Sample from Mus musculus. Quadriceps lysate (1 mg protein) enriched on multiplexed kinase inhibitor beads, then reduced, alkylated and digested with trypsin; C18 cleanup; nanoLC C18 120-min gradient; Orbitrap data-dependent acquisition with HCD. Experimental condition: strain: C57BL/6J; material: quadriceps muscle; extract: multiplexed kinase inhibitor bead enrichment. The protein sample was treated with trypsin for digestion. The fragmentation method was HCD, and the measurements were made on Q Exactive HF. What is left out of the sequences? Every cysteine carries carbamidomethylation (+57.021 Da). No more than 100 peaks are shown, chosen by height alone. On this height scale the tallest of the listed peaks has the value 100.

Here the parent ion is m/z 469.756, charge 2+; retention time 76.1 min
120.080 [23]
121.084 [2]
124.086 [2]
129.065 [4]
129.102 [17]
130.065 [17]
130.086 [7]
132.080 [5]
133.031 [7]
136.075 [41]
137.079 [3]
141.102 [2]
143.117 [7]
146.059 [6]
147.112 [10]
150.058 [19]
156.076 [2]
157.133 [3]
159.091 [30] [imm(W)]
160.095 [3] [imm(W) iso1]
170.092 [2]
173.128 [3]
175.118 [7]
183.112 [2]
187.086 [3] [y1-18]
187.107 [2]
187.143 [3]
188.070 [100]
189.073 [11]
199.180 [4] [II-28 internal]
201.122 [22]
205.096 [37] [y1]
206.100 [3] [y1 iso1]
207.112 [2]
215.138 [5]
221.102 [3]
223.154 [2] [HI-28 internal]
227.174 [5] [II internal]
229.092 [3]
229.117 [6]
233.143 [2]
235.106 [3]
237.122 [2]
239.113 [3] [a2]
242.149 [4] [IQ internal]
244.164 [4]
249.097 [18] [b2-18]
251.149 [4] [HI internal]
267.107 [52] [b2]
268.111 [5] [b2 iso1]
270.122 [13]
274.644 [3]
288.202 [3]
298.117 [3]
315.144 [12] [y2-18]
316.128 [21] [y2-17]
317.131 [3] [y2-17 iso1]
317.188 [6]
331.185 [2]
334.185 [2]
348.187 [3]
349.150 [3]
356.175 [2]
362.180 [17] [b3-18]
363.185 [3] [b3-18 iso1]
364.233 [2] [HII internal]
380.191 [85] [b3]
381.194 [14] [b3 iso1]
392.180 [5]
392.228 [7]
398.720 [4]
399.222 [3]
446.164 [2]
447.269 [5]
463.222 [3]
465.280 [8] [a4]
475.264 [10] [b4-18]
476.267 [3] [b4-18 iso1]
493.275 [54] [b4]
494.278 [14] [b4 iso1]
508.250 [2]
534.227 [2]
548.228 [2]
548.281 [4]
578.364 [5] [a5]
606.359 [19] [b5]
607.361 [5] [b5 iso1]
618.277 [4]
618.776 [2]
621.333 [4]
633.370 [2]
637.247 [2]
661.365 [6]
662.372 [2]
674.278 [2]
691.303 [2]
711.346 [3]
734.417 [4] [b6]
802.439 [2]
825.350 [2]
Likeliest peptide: EHIIIQW
Reliability: 95%
PTMs: none
Chemical formula: C45H67N11O11
Share of listed intensity explained: 49%
Cleavages seen: 5 of 6
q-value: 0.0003
Protein's organism: Mus musculus
Precursor neutral mass: 937.497 Da
Order not fixed by the main ion series: E1-H2